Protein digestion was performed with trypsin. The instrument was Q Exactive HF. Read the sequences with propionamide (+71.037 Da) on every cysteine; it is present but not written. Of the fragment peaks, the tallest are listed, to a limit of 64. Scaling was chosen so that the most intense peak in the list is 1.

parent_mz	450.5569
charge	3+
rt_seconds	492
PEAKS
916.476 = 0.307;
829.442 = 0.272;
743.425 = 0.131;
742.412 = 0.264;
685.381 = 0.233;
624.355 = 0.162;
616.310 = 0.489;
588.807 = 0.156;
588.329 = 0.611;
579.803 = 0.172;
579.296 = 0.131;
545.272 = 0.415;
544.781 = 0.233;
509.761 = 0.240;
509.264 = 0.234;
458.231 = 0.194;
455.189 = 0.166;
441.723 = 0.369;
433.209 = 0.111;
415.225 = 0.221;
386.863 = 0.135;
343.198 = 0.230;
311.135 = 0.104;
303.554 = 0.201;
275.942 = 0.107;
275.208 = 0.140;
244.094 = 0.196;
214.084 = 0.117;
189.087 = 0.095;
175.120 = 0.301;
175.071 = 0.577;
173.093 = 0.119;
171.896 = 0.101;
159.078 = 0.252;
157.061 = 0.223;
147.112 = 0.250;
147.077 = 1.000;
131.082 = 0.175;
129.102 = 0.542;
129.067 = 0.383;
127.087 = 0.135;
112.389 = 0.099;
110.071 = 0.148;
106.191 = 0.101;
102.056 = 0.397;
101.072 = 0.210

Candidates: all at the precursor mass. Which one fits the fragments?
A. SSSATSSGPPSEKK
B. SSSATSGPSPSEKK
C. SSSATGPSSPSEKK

A; SSSATSSGPPSEKK. Ion matches (b and y): 12 for A, 9 for B and 7 for C.

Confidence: near certain
Fragment matches: 147.112 y1 +K, 275.208 y2 +K, 588.329 y5 +PSE, 685.381 y6 +P, 343.198 y6++, 742.412 y7 +G, 829.442 y8 +S, 415.225 y8++, 916.476 y9 +S, 509.264 y10++ +T, 544.781 y11++ +A, 175.071 b2 +SS, 129.102 y1-H2O, 579.296 y12-H2O++, 157.061 b2-H2O, 244.094 b3-H2O, 147.077 a2, 131.082 int SA-CO, 159.078 int SA, 173.093 int AT, 189.087 int TS, 102.056 Imm-E, 509.761 y10++ 13C, 579.803 y12-H2O++ 13C